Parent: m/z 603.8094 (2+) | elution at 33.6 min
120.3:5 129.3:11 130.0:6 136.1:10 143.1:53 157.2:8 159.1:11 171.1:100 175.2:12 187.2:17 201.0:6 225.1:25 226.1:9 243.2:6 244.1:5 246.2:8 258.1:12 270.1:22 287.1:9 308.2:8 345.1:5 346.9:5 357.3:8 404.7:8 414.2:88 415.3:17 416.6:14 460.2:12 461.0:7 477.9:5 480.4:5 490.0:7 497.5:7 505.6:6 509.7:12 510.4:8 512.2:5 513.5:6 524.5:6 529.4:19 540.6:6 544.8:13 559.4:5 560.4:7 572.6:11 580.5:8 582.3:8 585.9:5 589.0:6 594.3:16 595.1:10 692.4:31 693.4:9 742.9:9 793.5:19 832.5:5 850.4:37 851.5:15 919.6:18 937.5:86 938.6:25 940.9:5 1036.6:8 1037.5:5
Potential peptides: {"VAVSGTYDPAAR": "very high"}
PTMs: none | Calculated monoisotopic mass: 1205.6041 Da | Precursor error: +0.2 ppm | Neutral mass: 1205.604 Da
Labelled peaks: 175.2 [y1], 246.2 [y2], 529.4 [y5], 692.4 [y6], 346.9 [y6^2+], 850.4 [y8], 937.5 [y9], 1036.6 [y10], 171.1 [b2], 270.1 [b3], 357.3 [b4], 157.2 [y1-18], 512.2 [y5-17], 832.5 [y8-18], 919.6 [y9-18], 497.5 [b6-18], 143.1 [a2], 414.2 [y4 or b5], 793.5 [y7 or b8], 136.1 [Imm-Y], 693.4 [y6 isotope], 851.5 [y8 isotope], 938.6 [y9 isotope], 1037.5 [y10 isotope]

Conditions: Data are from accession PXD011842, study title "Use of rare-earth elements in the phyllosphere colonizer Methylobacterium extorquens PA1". The sample was sourced from Methylorubrum extorquens PA1. Conditions of this sample: strain: PA1; material: bacterial cells; setting: in planta (Arabidopsis thaliana phyllosphere). The enzyme used for digestion was trypsin. MS instrument: Orbitrap Fusion | fragmentation: HCD. Low-resolution MS/MS; allow 0.5 m/z on fragment masses.